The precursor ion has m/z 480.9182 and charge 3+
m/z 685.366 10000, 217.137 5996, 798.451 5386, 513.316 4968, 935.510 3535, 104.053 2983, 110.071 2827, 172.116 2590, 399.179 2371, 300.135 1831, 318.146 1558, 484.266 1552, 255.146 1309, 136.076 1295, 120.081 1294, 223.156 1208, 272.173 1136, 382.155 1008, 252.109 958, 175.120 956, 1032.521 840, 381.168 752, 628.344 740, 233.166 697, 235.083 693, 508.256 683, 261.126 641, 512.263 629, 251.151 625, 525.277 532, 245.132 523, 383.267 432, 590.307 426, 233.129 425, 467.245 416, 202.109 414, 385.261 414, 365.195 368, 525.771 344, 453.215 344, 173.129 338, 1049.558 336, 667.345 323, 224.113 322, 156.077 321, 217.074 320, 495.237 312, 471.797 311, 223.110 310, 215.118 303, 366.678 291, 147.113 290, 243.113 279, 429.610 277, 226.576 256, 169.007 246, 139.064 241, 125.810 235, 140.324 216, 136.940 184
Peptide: MLFNHIGDGALPR (0.99)
PTMs: none | Error: -1.1 ppm | Bond coverage: 10 of 12 | Protein: Dedicator of cytokinesis protein 4 (DOCK4, Q8N1I0) | Protein positions: 1737-1749 | Residues whose order the peaks leave open: M1-L2, G9-A10
Peak identities:
  685.37 y7
  217.14 a2
  798.45 y8
  513.32 y5
  935.51 y9
  104.05 Imm-M
  110.07 Imm-H
  399.18 int(FNH)
  255.15 y2-17
  120.08 Imm-F
  223.16 int(HI-28)
  272.17 y2
  252.11 int(NH)
  175.12 y1
  1032.52 y10-17
  628.34 y6
  512.26 int(LFNH)
  251.15 int(HI)
  525.28 y10^2
  245.13 b2
  590.31 y11-17^2
  385.26 y3
  365.20 int(NHI)
  1049.56 y10
  224.11 int(NH-28)

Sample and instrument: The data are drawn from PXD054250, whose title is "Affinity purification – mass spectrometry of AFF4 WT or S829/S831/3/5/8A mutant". Sample from Homo sapiens. Sample conditions: strain: HEK293T; material: cells; treatment: insulin; dose: 100 nM; time: 30 min; extract: anti-FLAG immunoprecipitation. Digestion: trypsin. Data acquired on Orbitrap Fusion Lumos. These are deconvoluted peaks, so an ion of higher charge, the precursor included, can appear at its 1+ m/z.